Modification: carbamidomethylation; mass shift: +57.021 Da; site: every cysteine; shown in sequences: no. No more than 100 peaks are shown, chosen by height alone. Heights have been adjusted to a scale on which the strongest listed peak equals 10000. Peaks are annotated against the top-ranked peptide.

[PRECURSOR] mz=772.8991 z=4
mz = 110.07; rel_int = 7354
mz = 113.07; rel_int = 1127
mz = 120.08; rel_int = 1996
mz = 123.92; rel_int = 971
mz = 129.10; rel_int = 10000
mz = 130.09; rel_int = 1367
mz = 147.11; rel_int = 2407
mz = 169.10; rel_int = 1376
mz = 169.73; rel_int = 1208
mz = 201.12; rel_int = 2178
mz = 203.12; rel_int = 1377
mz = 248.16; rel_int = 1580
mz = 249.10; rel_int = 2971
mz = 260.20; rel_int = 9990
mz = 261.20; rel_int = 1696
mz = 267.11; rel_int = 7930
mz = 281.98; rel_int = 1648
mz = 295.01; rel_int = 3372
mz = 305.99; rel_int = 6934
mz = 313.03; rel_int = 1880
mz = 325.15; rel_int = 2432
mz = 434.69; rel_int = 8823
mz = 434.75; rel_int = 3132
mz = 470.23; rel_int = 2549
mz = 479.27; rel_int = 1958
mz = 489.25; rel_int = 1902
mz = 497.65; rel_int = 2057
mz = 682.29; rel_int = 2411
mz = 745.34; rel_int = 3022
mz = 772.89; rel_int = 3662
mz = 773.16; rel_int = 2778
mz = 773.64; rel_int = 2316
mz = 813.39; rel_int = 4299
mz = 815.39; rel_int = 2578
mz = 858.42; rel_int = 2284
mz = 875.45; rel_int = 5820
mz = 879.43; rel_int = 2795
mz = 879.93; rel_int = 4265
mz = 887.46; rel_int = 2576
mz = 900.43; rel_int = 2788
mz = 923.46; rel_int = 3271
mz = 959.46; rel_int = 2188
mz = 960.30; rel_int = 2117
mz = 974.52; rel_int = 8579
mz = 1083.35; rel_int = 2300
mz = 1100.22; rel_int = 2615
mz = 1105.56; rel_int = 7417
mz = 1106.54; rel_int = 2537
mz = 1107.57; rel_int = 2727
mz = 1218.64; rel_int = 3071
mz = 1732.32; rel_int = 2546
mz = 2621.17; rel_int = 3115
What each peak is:
- 147.11: y1
- 260.20: y2
- 875.45: y7
- 974.52: y8
- 1105.56: y9
- 1218.64: y10
- 267.11: b2
- 813.39: b7
- 900.43: b8
- 815.39: b14 2+
- 879.43: b15 2+
- 1107.57: b19 2+
- 129.10: y1-H2O
- 130.09: y1-NH3
- 858.42: y7-NH3
- 249.10: b2-H2O
- 682.29: b6-H2O
- 201.12: SL internal
- 110.07: imm. H
- 120.08: imm. F
- 261.20: y2 13C
- 879.93: b15 2+ 13C
Top hit: HEFQASLSLKEETEQLLMVENKEDLK
Est. probability: 0.90
Calculated monoisotopic mass: 3087.5434 Da | Precursor mass error: +7.7 ppm | Intensity explained: 55% | Bonds covered: 11 of 25 | Observed mass: 3087.567 Da

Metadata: The sample material stems from Homo sapiens. Cleavage enzyme: trypsin. The fragmentation method was HCD.